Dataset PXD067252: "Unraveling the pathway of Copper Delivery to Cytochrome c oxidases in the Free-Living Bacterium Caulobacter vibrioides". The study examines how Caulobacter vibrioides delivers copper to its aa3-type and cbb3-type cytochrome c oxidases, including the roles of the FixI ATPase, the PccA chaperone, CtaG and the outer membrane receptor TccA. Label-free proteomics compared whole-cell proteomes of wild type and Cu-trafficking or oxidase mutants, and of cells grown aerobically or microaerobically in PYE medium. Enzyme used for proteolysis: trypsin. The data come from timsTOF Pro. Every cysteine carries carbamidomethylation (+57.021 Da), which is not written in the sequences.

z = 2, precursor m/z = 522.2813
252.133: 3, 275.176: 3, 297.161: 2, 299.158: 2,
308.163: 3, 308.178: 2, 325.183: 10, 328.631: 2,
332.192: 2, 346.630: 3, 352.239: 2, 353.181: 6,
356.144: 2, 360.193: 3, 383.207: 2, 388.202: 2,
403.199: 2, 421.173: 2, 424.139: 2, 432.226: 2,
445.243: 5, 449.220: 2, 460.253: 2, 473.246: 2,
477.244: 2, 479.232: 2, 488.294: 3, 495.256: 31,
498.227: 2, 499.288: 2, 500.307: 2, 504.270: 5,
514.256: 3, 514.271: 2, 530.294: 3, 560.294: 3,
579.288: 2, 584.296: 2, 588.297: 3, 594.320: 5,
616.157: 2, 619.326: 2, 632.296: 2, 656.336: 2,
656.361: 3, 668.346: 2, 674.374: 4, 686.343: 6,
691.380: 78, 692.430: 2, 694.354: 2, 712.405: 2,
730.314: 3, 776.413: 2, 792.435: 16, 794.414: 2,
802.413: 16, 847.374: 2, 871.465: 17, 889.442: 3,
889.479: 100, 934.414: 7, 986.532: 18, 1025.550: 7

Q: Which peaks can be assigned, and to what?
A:
- 889.48: y9
- 691.38: y7
- 495.26: y5
- 986.53: y10
- 871.47: y9-H2O
- 792.44: y8
- 353.18: b4
- 445.24: y9++
- 594.32: y6
- 252.13: b3
- 275.18: y3
- 360.19: int. PVY
- 388.20: y8-NH3++
- 332.19: y4
- 694.35: b7-H2O
- 432.23: b5-H2O

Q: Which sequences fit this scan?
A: GPPTPVYGAGK, firm, 99%

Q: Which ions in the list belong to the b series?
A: b3 and b4.

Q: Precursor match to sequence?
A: The m/z calculates to 522.2796, so the error is +3.2 ppm.